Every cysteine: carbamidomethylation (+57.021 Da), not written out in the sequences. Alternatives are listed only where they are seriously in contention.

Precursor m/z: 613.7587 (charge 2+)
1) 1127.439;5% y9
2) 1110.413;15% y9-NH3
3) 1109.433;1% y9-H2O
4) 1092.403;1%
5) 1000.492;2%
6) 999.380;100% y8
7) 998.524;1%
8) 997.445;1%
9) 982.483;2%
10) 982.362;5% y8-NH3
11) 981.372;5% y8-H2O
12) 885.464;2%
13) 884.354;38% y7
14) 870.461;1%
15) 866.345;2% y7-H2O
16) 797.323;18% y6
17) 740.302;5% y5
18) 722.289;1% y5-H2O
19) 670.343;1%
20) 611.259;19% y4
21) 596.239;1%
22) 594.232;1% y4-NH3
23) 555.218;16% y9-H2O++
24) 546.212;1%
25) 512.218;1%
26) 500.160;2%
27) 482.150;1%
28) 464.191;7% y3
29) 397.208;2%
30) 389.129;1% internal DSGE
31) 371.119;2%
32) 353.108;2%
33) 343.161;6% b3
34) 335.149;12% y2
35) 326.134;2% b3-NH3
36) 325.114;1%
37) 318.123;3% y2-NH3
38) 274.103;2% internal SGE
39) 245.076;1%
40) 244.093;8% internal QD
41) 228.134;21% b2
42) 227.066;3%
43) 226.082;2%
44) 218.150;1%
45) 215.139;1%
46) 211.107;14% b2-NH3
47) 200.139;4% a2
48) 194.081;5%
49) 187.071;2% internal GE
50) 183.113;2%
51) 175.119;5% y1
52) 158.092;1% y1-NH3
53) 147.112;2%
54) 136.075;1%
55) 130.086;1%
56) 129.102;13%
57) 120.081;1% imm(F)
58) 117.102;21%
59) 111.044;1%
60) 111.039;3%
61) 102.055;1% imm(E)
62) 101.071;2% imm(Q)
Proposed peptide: VQDSGEFECR [near certain]
Bond coverage: 9 of 9
Source protein: Obscurin-like protein 1 (OBSL1, O75147)
Residues: 780-789
Measured neutral mass: 1225.503 Da

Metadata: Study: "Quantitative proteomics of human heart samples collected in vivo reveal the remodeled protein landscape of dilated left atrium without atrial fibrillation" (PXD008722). Sample from Homo sapiens. The sample: material: right atrium biopsy; clinical group: mitral valve regurgitation; fraction: 4. The peptides come from proteins digested with trypsin. Instrument: Q Exactive, HCD.